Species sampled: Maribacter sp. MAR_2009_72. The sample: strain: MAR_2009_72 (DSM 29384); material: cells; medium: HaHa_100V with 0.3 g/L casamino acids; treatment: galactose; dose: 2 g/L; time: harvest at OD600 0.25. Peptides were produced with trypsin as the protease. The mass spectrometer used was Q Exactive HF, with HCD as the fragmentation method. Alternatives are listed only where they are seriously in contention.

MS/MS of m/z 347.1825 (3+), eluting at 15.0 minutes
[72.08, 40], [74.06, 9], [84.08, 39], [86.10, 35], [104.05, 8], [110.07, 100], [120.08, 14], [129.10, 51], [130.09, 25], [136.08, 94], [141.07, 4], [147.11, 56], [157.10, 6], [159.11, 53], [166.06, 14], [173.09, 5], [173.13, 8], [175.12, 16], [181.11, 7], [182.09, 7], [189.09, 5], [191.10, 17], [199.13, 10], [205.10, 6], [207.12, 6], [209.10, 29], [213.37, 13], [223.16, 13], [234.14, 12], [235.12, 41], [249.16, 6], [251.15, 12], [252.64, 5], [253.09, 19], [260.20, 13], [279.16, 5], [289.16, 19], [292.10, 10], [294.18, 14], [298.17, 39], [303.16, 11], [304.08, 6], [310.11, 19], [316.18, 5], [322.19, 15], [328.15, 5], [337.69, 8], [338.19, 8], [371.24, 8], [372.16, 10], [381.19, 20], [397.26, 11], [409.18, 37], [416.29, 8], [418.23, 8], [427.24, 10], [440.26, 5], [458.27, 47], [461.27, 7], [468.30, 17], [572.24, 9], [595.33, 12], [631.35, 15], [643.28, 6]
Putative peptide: HDGVYAHIK
Est. probability: 99%
PTMs: none; Calculated mass: 1038.5247 Da; Precursor mass error: +1.0 ppm; Cleavages seen: 7 of 8; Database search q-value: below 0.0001; Observed mass: 1038.526 Da; Residues whose order the peaks leave open: H1-D2
Matched peaks: 72.08 imm. V; 74.06 y1^2; 84.08 imm. K-17; 86.10 imm. L/I; 110.07 imm. H; 129.10 y1-18; 130.09 y1-17; 136.08 imm. Y; 147.11 y1; 157.10 int(GV); 181.11 int(AH-28); 199.13 y3^2; 209.10 int(AH); 223.16 int(HI-28); 251.15 int(HI); 253.09 b2; 260.20 y2; 292.10 b3-18; 310.11 b3; 316.18 y5^2; 322.19 int(AHI); 372.16 int(YAH); 381.19 a4; 397.26 y3; 409.18 b4; 468.30 y4; 572.24 b5; 631.35 y5; 643.28 b6